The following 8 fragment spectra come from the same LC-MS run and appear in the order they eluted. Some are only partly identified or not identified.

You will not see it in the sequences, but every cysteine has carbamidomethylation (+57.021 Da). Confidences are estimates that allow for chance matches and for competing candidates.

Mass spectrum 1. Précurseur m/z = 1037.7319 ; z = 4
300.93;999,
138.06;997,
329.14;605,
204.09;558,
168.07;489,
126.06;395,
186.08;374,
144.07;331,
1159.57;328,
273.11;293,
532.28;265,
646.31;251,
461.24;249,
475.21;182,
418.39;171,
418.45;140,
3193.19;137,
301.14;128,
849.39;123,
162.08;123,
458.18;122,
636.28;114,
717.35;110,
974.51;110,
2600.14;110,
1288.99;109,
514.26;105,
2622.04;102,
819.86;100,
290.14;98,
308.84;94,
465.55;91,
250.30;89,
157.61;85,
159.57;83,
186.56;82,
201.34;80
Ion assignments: no assignments
Sequence: unknown
Measured neutral mass: 4146.898 Da

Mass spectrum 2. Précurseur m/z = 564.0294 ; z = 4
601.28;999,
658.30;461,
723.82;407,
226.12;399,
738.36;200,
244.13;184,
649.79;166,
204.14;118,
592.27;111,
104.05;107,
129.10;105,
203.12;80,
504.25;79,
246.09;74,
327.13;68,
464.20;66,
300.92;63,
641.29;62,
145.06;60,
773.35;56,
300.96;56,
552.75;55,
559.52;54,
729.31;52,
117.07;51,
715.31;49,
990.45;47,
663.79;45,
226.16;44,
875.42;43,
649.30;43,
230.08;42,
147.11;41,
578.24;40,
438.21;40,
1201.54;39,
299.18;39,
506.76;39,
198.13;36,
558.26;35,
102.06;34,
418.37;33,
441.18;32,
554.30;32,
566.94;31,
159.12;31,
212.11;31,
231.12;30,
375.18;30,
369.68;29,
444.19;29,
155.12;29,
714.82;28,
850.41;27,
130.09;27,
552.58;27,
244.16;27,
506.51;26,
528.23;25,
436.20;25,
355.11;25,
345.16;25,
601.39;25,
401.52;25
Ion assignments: no assignments
Sequence: no confident match
Measured neutral mass: 2252.088 Da

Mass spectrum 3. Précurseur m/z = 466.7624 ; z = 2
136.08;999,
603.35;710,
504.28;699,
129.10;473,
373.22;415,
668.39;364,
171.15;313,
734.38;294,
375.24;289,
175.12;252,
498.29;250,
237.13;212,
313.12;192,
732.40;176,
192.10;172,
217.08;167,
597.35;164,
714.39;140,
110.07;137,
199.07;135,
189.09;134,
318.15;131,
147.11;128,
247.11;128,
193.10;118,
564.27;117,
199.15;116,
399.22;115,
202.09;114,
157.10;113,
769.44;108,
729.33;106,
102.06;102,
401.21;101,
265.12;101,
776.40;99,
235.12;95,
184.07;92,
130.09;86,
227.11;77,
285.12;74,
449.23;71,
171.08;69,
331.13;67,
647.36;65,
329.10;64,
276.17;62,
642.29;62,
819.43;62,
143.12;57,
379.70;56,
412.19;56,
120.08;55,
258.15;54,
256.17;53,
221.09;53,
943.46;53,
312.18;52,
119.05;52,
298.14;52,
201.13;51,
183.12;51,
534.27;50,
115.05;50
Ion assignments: 175.12 is y1+ | 504.28 is y4+ | 732.40 is y6+ | 819.43 is y7+ | 201.13 is b2+ | 714.39 is y6-H2O+ | 401.21 is y7-H2O++ | 183.12 is b2-H2O+ | 298.14 is b3-H2O+
Sequence: LSDLDTIR
Estimated confidence: 0.70
Alternative assignments: anything else, probability 0.30
Measured neutral mass: 931.510 Da

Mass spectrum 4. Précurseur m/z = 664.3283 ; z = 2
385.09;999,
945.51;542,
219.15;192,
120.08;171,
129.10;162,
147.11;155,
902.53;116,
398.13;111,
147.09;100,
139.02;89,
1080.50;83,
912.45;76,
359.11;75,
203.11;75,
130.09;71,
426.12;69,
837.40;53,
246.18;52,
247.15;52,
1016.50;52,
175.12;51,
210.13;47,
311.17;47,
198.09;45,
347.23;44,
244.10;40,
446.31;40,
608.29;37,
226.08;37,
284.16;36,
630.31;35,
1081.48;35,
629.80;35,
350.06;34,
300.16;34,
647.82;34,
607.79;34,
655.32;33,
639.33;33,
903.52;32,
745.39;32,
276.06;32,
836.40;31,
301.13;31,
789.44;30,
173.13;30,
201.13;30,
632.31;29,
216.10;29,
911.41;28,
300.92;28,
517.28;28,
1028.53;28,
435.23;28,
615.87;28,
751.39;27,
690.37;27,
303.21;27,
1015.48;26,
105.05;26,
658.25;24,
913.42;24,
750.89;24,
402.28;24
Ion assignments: no assignments
Sequence: none found
Measured neutral mass: 1326.642 Da

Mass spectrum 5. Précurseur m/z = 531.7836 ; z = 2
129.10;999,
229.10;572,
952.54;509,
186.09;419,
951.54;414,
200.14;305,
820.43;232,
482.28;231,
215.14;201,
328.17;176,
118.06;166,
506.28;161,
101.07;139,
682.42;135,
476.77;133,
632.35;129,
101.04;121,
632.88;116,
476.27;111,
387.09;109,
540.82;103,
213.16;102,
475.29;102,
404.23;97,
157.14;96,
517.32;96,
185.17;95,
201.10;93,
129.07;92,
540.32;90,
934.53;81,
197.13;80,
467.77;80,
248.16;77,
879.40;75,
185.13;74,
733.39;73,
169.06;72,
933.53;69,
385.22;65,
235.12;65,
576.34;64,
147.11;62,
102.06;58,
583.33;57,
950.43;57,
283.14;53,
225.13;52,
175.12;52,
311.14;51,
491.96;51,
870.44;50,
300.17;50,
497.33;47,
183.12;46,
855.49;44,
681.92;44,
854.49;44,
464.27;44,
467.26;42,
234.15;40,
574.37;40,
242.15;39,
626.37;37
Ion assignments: 175.12 is y1+ | 404.23 is y3+ | 517.32 is y4+ | 733.39 is y6+ | 820.43 is y7+ | 225.13 is b2-H2O+ | 870.44 is b8-H2O+ | 102.06 is a1+ | 215.14 is a2+ | 101.07 is imm Q
Sequence: ELSTDLTQR
Estimated confidence: 0.90
Mass error: +16.3 ppm; Share of listed intensity explained: 13%; Protein: Sugar-binding transcriptional regulator (RAK27_09510, A0AAW9K355); Measured neutral mass: 1061.553 Da

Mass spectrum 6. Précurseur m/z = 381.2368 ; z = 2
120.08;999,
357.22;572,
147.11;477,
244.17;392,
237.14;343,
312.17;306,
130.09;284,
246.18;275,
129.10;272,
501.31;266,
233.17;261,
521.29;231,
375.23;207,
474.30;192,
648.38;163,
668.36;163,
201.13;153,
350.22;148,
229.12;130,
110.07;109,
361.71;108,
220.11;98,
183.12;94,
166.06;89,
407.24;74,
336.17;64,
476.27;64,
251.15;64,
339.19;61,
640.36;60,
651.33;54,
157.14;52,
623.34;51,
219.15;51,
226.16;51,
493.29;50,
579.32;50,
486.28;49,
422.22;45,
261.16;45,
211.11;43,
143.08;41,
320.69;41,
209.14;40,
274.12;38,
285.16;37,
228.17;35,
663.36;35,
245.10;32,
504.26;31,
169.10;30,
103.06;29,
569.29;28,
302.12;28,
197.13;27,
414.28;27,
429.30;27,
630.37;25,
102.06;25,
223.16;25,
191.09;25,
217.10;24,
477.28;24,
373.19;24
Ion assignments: 147.11 is y1+ | 244.17 is y2+ | 414.28 is y4+ | 501.31 is y5+ | 648.38 is y6+ | 261.16 is b2+ | 129.10 is y1-H2O+ | 130.09 is y1-NH3+ | 226.16 is y2-H2O+ | 630.37 is y6-H2O+ | 233.17 is a2+ | 120.08 is imm F
Sequence: LFSGLPK
Estimated confidence: 0.80
Alternative assignments: anything else, probability 0.20
Measured neutral mass: 760.459 Da
Likely co-fragmented peptide: VHLGNFVEVK (3+), giving 237.14 is b2+ | 246.18 is y2+ | 350.22 is b3+ | 375.23 is y3+ | 407.24 is b4+ | 474.30 is y4+ | 521.29 is b5+ | 668.36 is b6+

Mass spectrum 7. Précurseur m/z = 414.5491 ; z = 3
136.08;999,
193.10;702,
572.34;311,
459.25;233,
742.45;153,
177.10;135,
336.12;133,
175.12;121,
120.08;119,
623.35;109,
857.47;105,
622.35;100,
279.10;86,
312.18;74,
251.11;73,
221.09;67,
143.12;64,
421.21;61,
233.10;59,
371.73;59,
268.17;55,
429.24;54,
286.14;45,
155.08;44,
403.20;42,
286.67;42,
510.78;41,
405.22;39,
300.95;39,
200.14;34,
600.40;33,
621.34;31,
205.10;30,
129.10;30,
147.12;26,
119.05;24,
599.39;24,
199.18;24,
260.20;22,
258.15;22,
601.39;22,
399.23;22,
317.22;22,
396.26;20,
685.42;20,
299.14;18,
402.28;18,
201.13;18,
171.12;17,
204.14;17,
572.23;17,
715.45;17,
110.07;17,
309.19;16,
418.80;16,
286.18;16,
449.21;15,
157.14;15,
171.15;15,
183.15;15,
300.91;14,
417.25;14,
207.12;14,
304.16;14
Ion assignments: no assignments
Sequence: unassigned
Measured neutral mass: 1240.625 Da

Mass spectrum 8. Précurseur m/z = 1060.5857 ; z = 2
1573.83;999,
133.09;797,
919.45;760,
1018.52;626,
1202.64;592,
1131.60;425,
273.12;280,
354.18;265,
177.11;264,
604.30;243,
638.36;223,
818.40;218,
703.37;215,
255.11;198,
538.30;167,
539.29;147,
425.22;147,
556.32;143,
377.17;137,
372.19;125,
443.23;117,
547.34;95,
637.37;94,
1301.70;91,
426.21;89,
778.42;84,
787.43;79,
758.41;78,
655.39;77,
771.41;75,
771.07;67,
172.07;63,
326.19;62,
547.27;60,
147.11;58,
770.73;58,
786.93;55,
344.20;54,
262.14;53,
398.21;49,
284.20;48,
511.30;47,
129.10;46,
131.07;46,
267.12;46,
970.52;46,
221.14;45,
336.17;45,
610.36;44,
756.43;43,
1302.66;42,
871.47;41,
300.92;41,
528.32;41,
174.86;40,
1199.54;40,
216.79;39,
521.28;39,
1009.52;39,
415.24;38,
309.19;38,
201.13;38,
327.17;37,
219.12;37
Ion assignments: no assignments
Sequence: no reliable match
Measured neutral mass: 2119.157 Da

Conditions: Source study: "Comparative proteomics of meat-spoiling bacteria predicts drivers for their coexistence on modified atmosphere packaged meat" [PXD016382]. Experimental condition: material: bacterial cells; medium: meat simulation medium; time: exponential growth phase. Digestion enzyme: trypsin. Acquisition: HCD on Q Exactive HF-X.